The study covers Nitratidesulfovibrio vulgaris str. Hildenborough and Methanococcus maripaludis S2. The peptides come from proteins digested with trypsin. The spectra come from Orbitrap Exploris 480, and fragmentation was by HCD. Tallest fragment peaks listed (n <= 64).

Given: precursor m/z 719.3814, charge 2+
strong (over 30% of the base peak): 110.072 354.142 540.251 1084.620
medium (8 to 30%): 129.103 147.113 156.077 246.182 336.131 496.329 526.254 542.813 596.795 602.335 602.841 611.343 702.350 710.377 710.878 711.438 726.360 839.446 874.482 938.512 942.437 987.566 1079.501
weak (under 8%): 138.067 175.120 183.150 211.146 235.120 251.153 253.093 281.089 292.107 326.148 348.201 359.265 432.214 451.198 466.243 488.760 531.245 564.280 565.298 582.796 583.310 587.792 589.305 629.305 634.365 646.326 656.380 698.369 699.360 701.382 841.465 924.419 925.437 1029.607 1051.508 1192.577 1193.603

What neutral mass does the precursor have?
In daltons, 1436.748, from (m/z − 1.00728) × 2.

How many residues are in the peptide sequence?
Length: 12 residues.

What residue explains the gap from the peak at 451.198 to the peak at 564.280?
Observed difference: 113.082. Matching residue: leucine or isoleucine (L/I). Residue mass: 113.084.

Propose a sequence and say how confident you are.
TDHPIYSQHIVK
Match confidence: 0.99

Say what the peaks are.
110.072 = Imm-H, 129.103 = y1-H2O, 147.113 = y1, 183.150 = internal PI-CO, 211.146 = internal PI, 235.120 = internal HP, 246.182 = y2, 251.153 = internal HI, 253.093 = internal DH, 326.148 = a3, 336.131 = b3-H2O, 348.201 = internal HPI, 354.142 = b3, 359.265 = y3, 451.198 = b4, 466.243 = internal SQHI, 496.329 = y4, 531.245 = b9-H2O++, 540.251 = b9++, 542.813 = y9++, 564.280 = b5, 587.792 = b10-H2O++, 596.795 = b10++, 602.335 = y10-H2O++, 602.841 = y10-H2O++ 13C, 611.343 = y10++, 646.326 = b11++, 710.377 = precursor-H2O++, 710.878 = precursor-H2O++ 13C, 726.360 = internal PIYSQH, 874.482 = y7, 924.419 = b8-H2O, 942.437 = b8, 987.566 = y8, 1079.501 = b9, 1084.620 = y9, 1192.577 = b10

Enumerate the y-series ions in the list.
y1, y2, y3, y4, y7, y8, y9 and y10.